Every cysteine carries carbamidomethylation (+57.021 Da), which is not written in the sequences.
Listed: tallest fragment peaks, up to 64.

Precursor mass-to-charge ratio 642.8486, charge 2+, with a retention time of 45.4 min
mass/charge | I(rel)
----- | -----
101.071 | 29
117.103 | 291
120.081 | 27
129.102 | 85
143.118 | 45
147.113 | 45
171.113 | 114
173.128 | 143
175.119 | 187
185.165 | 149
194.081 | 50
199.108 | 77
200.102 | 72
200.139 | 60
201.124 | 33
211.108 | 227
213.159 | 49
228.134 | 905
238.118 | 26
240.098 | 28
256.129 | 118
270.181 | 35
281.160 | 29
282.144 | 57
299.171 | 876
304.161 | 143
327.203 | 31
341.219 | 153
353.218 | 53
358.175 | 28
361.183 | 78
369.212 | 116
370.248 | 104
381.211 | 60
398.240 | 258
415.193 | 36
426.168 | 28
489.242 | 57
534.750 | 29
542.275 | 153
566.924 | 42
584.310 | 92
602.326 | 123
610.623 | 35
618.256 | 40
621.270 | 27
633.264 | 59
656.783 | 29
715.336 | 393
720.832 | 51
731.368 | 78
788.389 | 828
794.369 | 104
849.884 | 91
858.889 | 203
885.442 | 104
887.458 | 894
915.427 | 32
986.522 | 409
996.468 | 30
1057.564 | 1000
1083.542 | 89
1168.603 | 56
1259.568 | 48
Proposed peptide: VQAVVGELQGER
Certainty: 0.99
Formula: C54H93N17O19; Theoretical neutral mass: 1283.6834 Da; Precursor mass error: -0.6 ppm; Bond coverage: 10 of 11; Observed mass: 1283.683 Da; Order not shown by the fragments: V1-Q2
Peak labels: Imm-Q 101.071 | int. AV-CO 143.118 | int. AV 171.113 | y1+ 175.119 | int. QA 200.102 | a2+ 200.139 | b2-NH3+ 211.108 | b2+ 228.134 | int. AVV 270.181 | b3-H2O+ 281.160 | b3-NH3+ 282.144 | b3+ 299.171 | y2+ 304.161 | int. AVVG 327.203 | y3+ 361.183 | a4+ 370.248 | b4-NH3+ 381.211 | b4+ 398.240 | y4+ 489.242 | y5-H2O+ 584.310 | y5+ 602.326 | y6+ 731.368 | y7+ 788.389 | y8+ 887.458 | y9+ 986.522 | y10+ 1057.564 | y11-NH3+ 1168.603

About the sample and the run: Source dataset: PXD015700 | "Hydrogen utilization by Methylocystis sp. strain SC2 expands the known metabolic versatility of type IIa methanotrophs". Origin (species): Methylocystis hydrogenophila. The sample: strain: SC2; material: cells. Proteins were digested with trypsin. For these measurements the instrument was Q Exactive.